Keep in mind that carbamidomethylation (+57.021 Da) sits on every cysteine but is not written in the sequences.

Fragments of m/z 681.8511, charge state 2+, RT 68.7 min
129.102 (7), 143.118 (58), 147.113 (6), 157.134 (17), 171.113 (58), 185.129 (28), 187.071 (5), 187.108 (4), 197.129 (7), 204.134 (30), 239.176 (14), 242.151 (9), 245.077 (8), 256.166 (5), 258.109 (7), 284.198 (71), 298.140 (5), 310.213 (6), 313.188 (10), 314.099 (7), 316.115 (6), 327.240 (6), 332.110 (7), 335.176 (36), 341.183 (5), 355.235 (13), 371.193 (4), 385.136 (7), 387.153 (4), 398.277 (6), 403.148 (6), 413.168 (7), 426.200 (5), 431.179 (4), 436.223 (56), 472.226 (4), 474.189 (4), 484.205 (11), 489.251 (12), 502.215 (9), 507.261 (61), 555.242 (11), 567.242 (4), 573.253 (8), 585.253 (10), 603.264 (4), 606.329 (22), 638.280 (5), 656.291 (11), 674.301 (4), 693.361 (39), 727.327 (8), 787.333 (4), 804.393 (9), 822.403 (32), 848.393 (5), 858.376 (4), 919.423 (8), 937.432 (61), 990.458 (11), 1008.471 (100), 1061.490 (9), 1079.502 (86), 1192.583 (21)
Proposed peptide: GILAADESVATMGK
Conf.: very high, 99%
Modifications: none
Theoretical neutral mass: 1361.6861 Da
Intensity explained: 83%
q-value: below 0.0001
Observed mass: 1361.688 Da
Stretches of unproven order: G1-I2
Assignments: 129.102 is y1-H2O+, 143.118 is a2+, 147.113 is y1+, 157.134 is int LA-CO, 171.113 is b2+, 185.129 is int LA, 187.071 is int AD, 187.108 is y2-NH3+, 204.134 is y2+, 245.077 is int DE, 256.166 is int LAA, 258.109 is int AAD, 284.198 is b3+, 314.099 is int DES-H2O, 316.115 is int ADE, 327.240 is a4+, 332.110 is int DES, 335.176 is y3+, 355.235 is b4+, 371.193 is int LAAD, 387.153 is int AADE, 403.148 is int ADES, 431.179 is int DESV, 436.223 is y4+, 489.251 is y5-H2O+, 507.261 is y5+, 606.329 is y6+, 693.361 is y7+, 804.393 is y8-H2O+, 822.403 is y8+, 919.423 is y9-H2O+, 937.432 is y9+, 990.458 is y10-H2O+, 1008.471 is y10+, 1061.490 is y11-H2O+, 1079.502 is y11+, 1192.583 is y12+

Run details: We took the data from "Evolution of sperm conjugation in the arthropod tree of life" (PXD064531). Sample conditions: organism: Cuerna striata; material: spermatostyles (pooled from several males); extract: SDS-PAGE gel slice, in-gel tryptic digest; fraction: gel slice 3. The protease used was trypsin. Mass spectrometer used: Orbitrap Fusion Lumos.